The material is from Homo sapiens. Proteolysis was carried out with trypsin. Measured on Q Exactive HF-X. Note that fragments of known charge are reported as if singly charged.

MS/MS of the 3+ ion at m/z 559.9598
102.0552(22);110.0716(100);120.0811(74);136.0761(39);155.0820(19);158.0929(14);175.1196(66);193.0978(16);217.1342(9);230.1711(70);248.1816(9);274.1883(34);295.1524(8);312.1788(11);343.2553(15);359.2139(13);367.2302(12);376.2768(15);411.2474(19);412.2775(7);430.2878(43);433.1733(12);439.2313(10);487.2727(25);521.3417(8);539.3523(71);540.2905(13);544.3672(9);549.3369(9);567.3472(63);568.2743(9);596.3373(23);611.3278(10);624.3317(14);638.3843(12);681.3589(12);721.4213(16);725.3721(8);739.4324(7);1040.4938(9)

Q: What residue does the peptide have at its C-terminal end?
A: That is arginine (R).

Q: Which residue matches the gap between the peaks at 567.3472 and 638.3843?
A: The gap equals 71.0371 and corresponds to alanine (A), which has a residue mass of 71.0371.

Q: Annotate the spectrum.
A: {"Imm-H": 110.0716, "a3": 539.3523, "intact tag": 230.1711, "y1": 175.1196, "b3": 567.3472, "b2": 430.2878, "Imm-Y": 136.0761, "Imm-E": 102.0552, "b5-18": 721.4213, "b1": 343.2553, "y1-17": 158.0929, "y5": 681.3589, "b4": 638.3843, "y3": 439.2313, "y8": 1040.4938, "y4": 568.2743, "b3-18": 549.3369, "b2-18": 412.2775, "b5": 739.4324}

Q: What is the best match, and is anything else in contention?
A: (tmt)-ISHATEELETYR [99%]

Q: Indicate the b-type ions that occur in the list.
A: b1, b2, b3, b4 and b5.

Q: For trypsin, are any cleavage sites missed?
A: Missed cleavages: none.

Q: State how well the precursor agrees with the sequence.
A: Compared with the calculated m/z (559.9597), the error amounts to +0.2 ppm.

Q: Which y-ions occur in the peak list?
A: y1, y3, y4, y5 and y8.